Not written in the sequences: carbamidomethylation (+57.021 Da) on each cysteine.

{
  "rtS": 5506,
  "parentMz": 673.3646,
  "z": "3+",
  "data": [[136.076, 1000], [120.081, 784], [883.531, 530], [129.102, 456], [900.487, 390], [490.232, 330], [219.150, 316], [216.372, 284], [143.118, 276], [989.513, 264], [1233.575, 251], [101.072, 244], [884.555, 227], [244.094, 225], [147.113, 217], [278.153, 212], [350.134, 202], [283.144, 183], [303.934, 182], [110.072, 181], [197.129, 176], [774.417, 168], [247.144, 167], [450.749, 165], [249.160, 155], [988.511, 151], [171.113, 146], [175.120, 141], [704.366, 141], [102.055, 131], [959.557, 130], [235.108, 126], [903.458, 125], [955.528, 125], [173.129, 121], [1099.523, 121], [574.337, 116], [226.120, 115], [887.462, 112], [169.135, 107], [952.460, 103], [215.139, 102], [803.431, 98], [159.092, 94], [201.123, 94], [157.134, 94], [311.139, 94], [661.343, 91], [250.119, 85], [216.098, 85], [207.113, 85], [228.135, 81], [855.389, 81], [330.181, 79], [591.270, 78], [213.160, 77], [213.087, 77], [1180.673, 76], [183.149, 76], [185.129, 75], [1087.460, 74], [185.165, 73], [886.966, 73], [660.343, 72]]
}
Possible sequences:
- GIQKFPGINYPVLTPN[Deamidated]MK: secure, 98%
Mods: deamidation on N16; Error: +0.6 ppm; Share of listed intensity explained: 42%; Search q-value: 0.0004; Protein's organism: Mus musculus; Order not shown by the fragments: G1-I2, Q3-F5, P6-N9, P15-N16
Assigned peaks:
147.113 → y1+
278.153 → y2+
490.232 → y4+
591.270 → y5+
704.366 → y6+
803.431 → y7+
900.487 → y8+
450.749 → y8++
171.113 → b2+
574.337 → b5+
955.528 → b9+
129.102 → y1-H2O+
143.118 → a2+
101.072 → immonium Q
120.081 → immonium F
136.076 → immonium Y

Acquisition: The material is from Mus musculus. Proteins were cut into peptides with trypsin. Recorded with HCD fragmentation (instrument: Q Exactive HF-X).